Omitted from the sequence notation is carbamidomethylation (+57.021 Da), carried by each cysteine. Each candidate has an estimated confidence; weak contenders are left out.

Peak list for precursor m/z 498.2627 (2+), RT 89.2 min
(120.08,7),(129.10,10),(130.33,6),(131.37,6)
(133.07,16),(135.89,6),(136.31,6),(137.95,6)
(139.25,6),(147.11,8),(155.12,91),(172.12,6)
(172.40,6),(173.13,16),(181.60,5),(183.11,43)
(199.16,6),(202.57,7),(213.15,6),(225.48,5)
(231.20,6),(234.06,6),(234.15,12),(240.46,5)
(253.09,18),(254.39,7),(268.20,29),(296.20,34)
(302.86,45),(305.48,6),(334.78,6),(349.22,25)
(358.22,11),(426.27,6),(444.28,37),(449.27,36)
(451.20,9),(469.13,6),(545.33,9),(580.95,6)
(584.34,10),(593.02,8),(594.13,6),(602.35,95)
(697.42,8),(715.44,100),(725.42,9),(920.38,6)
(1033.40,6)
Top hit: S[Phospho]ILGTPLSK - almost certain
Mods: phosphorylation on S1 | Theoretical neutral mass: 994.5100 Da | Intensity explained: 56% | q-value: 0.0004 | From protein: Myotubularin-related protein 10 (MTMR10, Q9NXD2) | Protein positions: 751-759 | Taxon: Homo sapiens | Precursor neutral mass: 994.511 Da | Order taken from the database: S1-I2, P6-L7
Assigned peaks: 129.10 = y1-H2O, 147.11 = y1, 183.11 = b2-H3PO4, 234.15 = y2, 253.09 = a2, 296.20 = b3-H3PO4, 349.22 = y7-H2O++, 358.22 = y7++, 426.27 = y4-H2O, 444.28 = y4, 449.27 = p-H3PO4++, 451.20 = b4, 545.33 = y5, 584.34 = y6-H2O, 602.35 = y6, 697.42 = y7-H2O, 715.44 = y7

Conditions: Sample source (organism): Homo sapiens. Conditions of this sample: material: brain tissue, entorhinal cortex; clinical group: Alzheimer's disease (Braak stage III-IV); extract: Fe(III)-IMAC phosphopeptide enrichment. Cleavage enzyme: trypsin. Peptides were fragmented with HCD and the spectra were recorded on Q Exactive HF.